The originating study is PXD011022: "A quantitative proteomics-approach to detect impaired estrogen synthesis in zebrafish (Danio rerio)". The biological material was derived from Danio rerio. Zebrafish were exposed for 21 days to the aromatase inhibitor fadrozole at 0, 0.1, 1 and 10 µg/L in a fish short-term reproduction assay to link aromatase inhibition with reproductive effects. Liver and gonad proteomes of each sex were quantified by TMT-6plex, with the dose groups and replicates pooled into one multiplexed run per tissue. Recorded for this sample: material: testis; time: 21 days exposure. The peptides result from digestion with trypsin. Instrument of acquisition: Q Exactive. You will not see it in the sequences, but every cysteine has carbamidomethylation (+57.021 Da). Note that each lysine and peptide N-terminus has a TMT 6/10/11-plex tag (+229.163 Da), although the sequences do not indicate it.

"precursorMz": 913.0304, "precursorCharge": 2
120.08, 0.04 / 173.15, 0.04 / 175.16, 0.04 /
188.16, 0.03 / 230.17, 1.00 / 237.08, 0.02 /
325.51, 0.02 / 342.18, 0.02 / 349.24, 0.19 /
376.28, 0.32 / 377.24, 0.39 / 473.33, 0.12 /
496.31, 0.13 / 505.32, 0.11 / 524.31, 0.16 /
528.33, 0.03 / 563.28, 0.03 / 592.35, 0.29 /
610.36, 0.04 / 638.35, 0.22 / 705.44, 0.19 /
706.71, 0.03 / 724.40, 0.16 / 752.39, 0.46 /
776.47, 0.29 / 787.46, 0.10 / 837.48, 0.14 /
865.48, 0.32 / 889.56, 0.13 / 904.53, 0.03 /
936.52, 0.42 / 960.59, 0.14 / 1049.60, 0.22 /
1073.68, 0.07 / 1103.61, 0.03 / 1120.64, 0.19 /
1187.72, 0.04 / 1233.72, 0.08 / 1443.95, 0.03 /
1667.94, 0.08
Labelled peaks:
120.08	immonium F
230.17	whole tag
342.18	internal NNL
349.24	a1
376.28	y1
377.24	b1
496.31	a2
505.32	y2
524.31	b2
528.33	y8-H2O++
592.35	y3
610.36	a3
638.35	b3
705.44	y4
724.40	a4
752.39	b4
776.47	y5
837.48	a5
865.48	b5
889.56	y6
904.53	precursor-NH3++
936.52	b6
960.59	y7
1049.60	b7
1073.68	y8
1103.61	b8-NH3
1120.64	b8
1187.72	y9
1233.72	b9
Sequence: FFNNLALALSEK
ID confidence: 99%
Modifications: only the fixed ones
Theoretical neutral mass: 1824.0551 Da
Error: -4.9 ppm
Share of listed intensity explained: 92%
Residues the ladder does not order: none